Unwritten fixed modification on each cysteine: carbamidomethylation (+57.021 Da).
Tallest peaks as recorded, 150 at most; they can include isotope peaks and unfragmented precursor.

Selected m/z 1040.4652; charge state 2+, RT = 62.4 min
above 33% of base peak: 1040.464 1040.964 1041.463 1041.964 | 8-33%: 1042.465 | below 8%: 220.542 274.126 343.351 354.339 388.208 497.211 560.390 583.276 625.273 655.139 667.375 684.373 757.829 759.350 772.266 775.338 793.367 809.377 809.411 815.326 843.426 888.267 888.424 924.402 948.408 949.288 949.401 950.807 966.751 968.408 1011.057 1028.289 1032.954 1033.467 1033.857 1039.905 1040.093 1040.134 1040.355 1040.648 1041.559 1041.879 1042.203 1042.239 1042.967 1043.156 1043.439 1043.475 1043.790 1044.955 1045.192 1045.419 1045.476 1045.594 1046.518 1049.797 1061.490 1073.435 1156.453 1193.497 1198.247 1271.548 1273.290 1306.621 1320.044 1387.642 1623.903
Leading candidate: ALMALCDLMHDPECIYK
Match confidence: 90%
Next best: none
Modified residues: only the fixed ones | Monoisotopic mass: 2078.9298 Da | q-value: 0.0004
Matched peaks:
497.21 → int DLMH
583.28 → y4
775.34 → b7
809.38 → y6
888.42 → b8
924.40 → y7
948.41 → y15++
1040.46 → precursor++
1040.96 → precursor++ isotope
1041.46 → precursor++ 2nd isotope
1041.96 → precursor++ 3rd isotope
1043.44 → y8-H2O
1271.55 → b11

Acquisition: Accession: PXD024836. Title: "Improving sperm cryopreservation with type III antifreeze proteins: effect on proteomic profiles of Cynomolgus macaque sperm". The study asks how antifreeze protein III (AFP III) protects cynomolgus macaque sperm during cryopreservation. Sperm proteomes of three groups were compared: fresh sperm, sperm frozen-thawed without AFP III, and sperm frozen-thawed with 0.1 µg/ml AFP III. Experimental condition: organism: Macaca fascicularis; material: sperm. Protease used: trypsin. Measurements were performed with timsTOF Pro as the instrument.